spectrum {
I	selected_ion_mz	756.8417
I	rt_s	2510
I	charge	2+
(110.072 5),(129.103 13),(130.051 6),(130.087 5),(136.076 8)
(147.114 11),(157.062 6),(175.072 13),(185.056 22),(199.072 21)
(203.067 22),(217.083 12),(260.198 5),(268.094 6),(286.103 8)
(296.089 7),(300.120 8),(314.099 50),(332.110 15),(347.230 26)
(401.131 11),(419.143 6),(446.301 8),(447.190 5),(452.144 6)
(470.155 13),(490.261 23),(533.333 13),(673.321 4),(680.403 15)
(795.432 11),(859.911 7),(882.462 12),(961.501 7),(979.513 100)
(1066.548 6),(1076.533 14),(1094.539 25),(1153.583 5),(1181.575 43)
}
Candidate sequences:
  DSESSPN(deam)DFSVSLK 0.99
Mods: deamidation on N7
Molecular formula: C63H97N15O28
Calculated mass: 1511.6627 Da
Share of listed intensity explained: 61%
Source protein: SH2/SH3 adapter protein NCK1 (NCK1, P16333)
Taxon: Homo sapiens
Annotation: b3-H2O = 314.10, y11 = 1181.58, y3 = 347.23, y10 = 1094.54, b2 = 203.07, b2-H2O = 185.06, int(SE-H2O) = 199.07, b3 = 332.11, y6 = 680.40, y10-H2O = 1076.53, y5 = 533.33, a2 = 175.07, y1-H2O = 129.10, int(SE) = 217.08, y7 = 795.43, b4-H2O = 401.13, y1 = 147.11, int(SPN(deam)) = 300.12, y4 = 446.30, b4 = 419.14, y2 = 260.20, y1-NH3 = 130.09

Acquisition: The sample derives from Homo sapiens. Proteins were digested with trypsin. Peptides were fragmented with HCD.